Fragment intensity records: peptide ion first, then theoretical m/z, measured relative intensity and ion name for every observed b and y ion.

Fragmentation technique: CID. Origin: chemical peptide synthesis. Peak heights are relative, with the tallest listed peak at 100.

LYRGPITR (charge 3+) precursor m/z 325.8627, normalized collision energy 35
175.12  2 <y1>
243.66  2 <y4^2>
245.64  1 <b4^2>
276.17  11 <y2>
277.15  3 <b2>
294.17  4 <b5^2>
350.22  21 <y6^2>
350.71  8 <b6^2>
389.25  6 <y3>
431.75  100 <y7^2>
490.28  1 <b4>

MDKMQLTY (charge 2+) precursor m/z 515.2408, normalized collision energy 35
182.08  41 <y1>
247.07  10 <b2>
253.61  2 <b4^2>
283.13  35 <y2>
374.18  1 <b6^2>
375.17  6 <b3>
392.21  1 <y6^2>
396.21  14 <y3>
424.70  41 <b7^2>
506.21  100 <b4>
524.27  3 <y4>
634.27  25 <b5>
655.31  6 <y5>
747.35  50 <b6>
783.41  21 <y6>
848.40  74 <b7>
898.43  23 <y7>

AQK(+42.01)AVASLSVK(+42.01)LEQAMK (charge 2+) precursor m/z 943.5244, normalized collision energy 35
278.15  2 <y2>
349.19  11 <y3>
370.21  9 <b3>
406.24  2 <b8^2>
441.25  9 <b4>
449.75  3 <b9^2>
477.25  22 <y4>
494.78  6 <y8^2>
499.29  1 <b10^2>
538.29  4 <y9^2>
540.31  27 <b5>
584.34  14 <b11^2>
594.84  8 <y10^2>
606.29  33 <y5>
611.35  25 <b6>
638.35  2 <y11^2>
640.88  6 <b12^2>
698.38  22 <b7>
705.40  10 <b13^2>
719.38  39 <y6>
723.41  41 <y13^2>
758.92  9 <y14^2>
769.43  7 <b14^2>
804.95  57 <b15^2>
811.47  37 <b8>
843.98  28 <y15^2>
870.47  45 <b16^2>
889.48  87 <y7>
898.50  31 <b9>
988.55  43 <y8>
997.57  15 <b10>
1075.58  100 <y9>
1167.67  30 <b11>
1188.67  34 <y10>
1275.70  84 <y11>
1280.76  36 <b12>
1346.73  76 <y12>
1409.80  22 <b13>
1445.80  27 <y13>
1516.84  18 <y14>
1537.86  17 <b14>
1608.90  10 <b15>
1686.95  2 <y15>
1739.94  39 <b16>